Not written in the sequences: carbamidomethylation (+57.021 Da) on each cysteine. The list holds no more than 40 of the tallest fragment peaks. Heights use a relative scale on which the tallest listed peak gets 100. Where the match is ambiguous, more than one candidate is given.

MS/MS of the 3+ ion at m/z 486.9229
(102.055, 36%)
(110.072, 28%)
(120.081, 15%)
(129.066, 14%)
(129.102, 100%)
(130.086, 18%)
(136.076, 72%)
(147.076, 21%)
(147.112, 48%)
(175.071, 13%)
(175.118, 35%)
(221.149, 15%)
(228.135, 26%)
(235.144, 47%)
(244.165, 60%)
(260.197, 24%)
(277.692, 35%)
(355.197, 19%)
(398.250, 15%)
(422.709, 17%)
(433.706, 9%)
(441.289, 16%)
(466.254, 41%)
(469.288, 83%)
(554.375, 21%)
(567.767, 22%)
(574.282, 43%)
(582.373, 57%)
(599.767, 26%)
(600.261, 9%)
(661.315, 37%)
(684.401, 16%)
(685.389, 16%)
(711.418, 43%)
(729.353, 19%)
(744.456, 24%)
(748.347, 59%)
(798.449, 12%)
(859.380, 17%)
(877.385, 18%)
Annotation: 147.112 y1+; 244.165 y2+; 574.282 y5+; 661.315 y6+; 748.347 y7+; 877.385 y8+; 398.250 b3+; 469.288 b4+; 235.144 b4++; 582.373 b5+; 711.418 b6+; 798.449 b7+; 129.102 y1-H2O+; 130.086 y1-NH3+; 355.197 y3-NH3+; 859.380 y8-H2O+; 441.289 a4+; 554.375 a5+; 147.076 int. SS-CO; 175.071 int. SS; 102.055 E immonium
Best match: LRQALESSSDQPK
Confidence in the match: 99%
Mods: none; Chemical formula: C60H103N19O23; Calculated monoisotopic mass: 1457.7474 Da; Species: Nasonia vitripennis; Residues the ladder does not order: L1-Q3, S9-Q11

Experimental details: Species of origin: Nasonia vitripennis. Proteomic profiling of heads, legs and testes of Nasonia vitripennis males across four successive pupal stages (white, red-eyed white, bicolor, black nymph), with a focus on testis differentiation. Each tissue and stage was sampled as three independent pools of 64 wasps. Proteins were digested with trypsin. MS/MS acquired on Q Exactive HF.